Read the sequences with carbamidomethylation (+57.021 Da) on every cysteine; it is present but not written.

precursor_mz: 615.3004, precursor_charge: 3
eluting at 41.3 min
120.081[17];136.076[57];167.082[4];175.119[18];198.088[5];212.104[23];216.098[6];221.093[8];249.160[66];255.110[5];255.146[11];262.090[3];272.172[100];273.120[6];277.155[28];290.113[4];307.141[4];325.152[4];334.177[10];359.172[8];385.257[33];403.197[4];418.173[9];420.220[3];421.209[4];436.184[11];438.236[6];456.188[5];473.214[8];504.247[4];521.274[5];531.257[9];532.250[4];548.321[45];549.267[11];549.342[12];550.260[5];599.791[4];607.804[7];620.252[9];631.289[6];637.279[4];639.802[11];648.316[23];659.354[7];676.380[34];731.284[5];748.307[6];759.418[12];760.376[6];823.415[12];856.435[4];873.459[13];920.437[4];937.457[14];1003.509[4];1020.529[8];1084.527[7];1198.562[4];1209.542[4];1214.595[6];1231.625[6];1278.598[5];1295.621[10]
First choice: IYGSQPNFNM(+15.99)QYIPR
Confidence: confident, 99%
Modifications: oxidation on M10; Molecular formula: C83H122N22O24S; Intensity explained: 86%; Source protein: Cytoplasmic tyrosine-protein kinase BMX (BMX, P51813); Organism: Homo sapiens; Residues the ladder does not order: I1-Y2
Peaks accounted for: 175.12: y1, 272.17: y2, 385.26: y3, 548.32: y4, 676.38: y5, 823.42: y6, 937.46: y7, 1084.53: y8, 1198.56: y9, 599.79: y9^2, 1295.62: y10, 648.32: y10^2, 277.16: b2, 334.18: b3, 421.21: b4, 549.27: b5, 255.15: y2-NH3, 659.35: y5-NH3, 759.42: y6-CH4SO, 873.46: y7-CH4SO, 920.44: y7-NH3, 1020.53: y8-CH4SO, 1231.63: y10-CH4SO, 1278.60: y10-NH3, 639.80: y10-NH3^2, 403.20: b4-H2O, 531.26: b5-H2O, 249.16: a2, 521.27: a5, 198.09: internal SQ-H2O, 212.10: internal PN, 216.10: internal SQ, 221.09: internal YG, 255.11: internal GSQ-H2O, 273.12: internal GSQ, 359.17: internal PNF, 436.18: internal YGSQ, 473.21: internal PNFN, 620.25: internal PNFNM(+15.99), 748.31: internal PNFNM(+15.99)Q, 120.08: imm(F), 136.08: imm(Y)

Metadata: Source organism: Homo sapiens. Proteolysis: trypsin. The fragments were produced by HCD.